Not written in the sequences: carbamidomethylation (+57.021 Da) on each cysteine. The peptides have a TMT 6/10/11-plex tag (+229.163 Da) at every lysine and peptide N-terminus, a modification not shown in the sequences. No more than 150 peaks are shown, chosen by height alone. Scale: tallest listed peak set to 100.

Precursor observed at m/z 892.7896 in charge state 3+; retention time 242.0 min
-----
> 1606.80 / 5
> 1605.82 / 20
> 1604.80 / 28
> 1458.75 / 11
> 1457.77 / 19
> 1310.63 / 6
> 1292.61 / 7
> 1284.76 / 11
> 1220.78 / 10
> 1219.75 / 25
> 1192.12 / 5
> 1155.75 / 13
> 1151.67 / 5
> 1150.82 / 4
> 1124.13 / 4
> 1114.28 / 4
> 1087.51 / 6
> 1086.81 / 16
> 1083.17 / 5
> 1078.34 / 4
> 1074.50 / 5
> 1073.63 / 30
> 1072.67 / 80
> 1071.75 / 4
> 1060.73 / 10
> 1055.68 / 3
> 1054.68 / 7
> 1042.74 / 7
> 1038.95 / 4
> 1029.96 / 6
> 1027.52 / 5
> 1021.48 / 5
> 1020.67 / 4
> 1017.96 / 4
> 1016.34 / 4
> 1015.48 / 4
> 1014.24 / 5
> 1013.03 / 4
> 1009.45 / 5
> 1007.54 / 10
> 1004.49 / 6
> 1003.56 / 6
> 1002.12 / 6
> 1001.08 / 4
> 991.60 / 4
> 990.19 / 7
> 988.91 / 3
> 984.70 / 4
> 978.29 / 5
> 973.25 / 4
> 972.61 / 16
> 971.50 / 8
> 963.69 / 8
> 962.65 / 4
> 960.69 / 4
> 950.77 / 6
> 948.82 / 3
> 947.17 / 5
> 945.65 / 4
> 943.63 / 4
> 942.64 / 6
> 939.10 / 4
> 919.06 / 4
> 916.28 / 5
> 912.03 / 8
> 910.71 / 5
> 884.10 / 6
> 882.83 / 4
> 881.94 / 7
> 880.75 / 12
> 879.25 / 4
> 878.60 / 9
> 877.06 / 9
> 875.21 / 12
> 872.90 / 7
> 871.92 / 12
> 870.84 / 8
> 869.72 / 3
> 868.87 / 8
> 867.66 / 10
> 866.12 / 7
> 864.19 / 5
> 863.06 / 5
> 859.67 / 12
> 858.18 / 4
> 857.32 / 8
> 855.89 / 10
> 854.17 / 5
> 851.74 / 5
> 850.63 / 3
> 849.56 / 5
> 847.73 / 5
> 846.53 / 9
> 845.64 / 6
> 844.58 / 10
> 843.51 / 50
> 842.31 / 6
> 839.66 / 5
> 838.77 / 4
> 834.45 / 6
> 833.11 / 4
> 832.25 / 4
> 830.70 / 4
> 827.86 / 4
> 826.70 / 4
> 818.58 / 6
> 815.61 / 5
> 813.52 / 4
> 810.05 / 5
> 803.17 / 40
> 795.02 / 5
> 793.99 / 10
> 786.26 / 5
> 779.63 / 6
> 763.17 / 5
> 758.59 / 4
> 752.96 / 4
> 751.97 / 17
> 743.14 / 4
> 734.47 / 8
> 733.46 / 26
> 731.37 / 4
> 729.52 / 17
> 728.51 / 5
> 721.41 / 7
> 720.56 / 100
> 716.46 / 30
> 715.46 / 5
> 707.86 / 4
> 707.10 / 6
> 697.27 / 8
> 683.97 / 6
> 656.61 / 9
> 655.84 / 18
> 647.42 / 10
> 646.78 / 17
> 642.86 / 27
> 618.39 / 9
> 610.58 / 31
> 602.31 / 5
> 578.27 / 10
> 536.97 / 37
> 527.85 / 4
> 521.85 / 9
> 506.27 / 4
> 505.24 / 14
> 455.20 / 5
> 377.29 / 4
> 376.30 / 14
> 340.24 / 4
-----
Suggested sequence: IMQEFESDTFFPEIDLEK
Probability: 99%
Runners-up: none
Mods: only the fixed ones
Precursor error: +0.9 ppm
Bonds covered: 12 of 17
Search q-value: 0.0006
Observed mass: 2675.347 Da
Assigned peaks: 376.30: y_1, 505.24: y_2, 618.39: y_3, 733.46: y_4, 846.53: y_5, 1072.67: y_7, 536.97: y_7^2, 1219.75: y_8, 610.58: y_8^2, 683.97: y_9^2, 602.31: b_3, 731.37: b_4, 878.60: b_5, 1007.54: b_6, 1310.63: b_9, 655.84: b_9^2, 1457.77: b_10, 729.52: b_10^2, 1604.80: b_11, 803.17: b_11^2, 972.61: b_14^2, 1086.81: b_16^2, 715.46: y_4-H2O, 716.46: y_4-NH3, 1054.68: y_7-H2O, 720.56: b_10-H2O^2, 793.99: b_11-H2O^2, 377.29: y_1 13C, 506.27: y_2 13C, 847.73: y_5 13C, 1073.63: y_7 13C, 1220.78: y_8 13C, 1458.75: b_10 13C, 1605.82: b_11 13C

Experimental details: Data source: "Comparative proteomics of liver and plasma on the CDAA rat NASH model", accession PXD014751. The sample was taken from Rattus norvegicus. Recorded for this sample: strain: Han Wistar (RjHan:WI); time: 12 weeks on diet; diet: CDAA and CSAA animals mixed in one TMT plex. Proteolysis: trypsin. For these measurements the instrument was Orbitrap Fusion Lumos and fragmentation was done by CID. MS2 resolution: low (0.5 m/z tolerance).